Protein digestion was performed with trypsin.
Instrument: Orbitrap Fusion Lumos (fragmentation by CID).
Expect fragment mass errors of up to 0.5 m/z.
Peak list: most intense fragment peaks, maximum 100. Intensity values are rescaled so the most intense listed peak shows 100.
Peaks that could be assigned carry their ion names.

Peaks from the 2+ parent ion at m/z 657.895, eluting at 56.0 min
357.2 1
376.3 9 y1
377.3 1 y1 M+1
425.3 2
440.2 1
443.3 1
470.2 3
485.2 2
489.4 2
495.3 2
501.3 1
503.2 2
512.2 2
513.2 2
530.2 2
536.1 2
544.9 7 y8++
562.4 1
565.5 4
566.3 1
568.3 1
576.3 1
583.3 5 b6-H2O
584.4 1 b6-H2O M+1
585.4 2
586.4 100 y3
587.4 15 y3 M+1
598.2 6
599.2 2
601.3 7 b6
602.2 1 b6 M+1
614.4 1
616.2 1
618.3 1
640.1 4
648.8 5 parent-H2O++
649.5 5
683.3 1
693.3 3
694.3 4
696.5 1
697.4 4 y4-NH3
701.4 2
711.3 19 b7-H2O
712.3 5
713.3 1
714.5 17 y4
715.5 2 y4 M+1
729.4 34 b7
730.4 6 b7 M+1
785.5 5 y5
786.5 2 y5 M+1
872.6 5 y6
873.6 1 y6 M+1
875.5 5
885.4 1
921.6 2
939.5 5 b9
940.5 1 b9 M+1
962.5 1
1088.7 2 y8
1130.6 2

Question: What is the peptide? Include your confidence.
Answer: {"LLSESAQPLK[TMT6plex]": "99%"}

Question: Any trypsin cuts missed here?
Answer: No.

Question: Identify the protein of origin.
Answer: Thioredoxin-related transmembrane protein 1 (TMX1, Q9H3N1), residues 224 to 233.

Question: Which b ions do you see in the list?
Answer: b6, b7 and b9.